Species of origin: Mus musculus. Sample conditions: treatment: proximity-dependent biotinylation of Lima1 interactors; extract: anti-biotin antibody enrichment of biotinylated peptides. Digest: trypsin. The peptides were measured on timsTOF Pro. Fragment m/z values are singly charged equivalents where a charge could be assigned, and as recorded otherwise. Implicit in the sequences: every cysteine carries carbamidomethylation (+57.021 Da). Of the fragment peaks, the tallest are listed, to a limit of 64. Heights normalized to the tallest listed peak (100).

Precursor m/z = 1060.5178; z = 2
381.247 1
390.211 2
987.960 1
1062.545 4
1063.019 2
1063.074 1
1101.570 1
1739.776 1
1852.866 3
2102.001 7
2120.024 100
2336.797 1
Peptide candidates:
#1 GPLINSEFYTGWLDHWGK: 0.60
Measured neutral mass: 2119.021 Da
Peak labels: {"381.25": "b_4", "390.21": "y_3", "1739.78": "y_14", "1852.87": "y_15", "2120.02": "parent"}